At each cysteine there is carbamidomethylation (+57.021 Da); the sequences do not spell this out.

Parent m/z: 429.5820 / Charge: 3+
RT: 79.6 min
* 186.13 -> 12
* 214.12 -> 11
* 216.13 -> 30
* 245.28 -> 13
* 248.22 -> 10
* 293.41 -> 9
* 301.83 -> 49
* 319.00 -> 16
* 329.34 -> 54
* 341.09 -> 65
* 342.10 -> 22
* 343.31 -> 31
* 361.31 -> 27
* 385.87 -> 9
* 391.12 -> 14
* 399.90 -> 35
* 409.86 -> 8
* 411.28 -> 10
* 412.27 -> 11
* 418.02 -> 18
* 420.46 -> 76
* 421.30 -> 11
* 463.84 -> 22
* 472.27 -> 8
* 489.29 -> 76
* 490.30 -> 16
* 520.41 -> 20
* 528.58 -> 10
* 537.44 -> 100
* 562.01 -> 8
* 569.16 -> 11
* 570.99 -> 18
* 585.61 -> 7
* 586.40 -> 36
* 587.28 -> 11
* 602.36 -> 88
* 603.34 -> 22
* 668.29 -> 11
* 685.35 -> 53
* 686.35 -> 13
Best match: NVKDEVLQLTK
Probability correct: 99%
Theoretical neutral mass: 1285.7242 Da | Intensity explained: 59% | Neutral mass: 1285.724 Da
Peaks accounted for: a(2) (186.13), b(2) (214.12), y(4)++ (245.28), y(2) (248.22), y(5)++ (301.83), b(6)++ (343.31), y(3) (361.31), b(7)++ (399.90), b(8)++ (463.84), y(4)-NH3 (472.27), y(4) (489.29), y(4) 13C (490.30), b(9)++ (520.41), y(9)++ (537.44), b(10)-H2O++ (562.01), b(10)++ (570.99), y(5) (602.36), y(5) 13C (603.34), b(6) (685.35), b(6) 13C (686.35)

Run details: Origin (species): Magallana gigas. Sample details: material: gill mitochondria; extract: phosphoprotein-enriched mitochondrial proteins. The sample was digested using trypsin. Fragmentation used: CID. The fragment scans are low resolution (about ±0.5 m/z).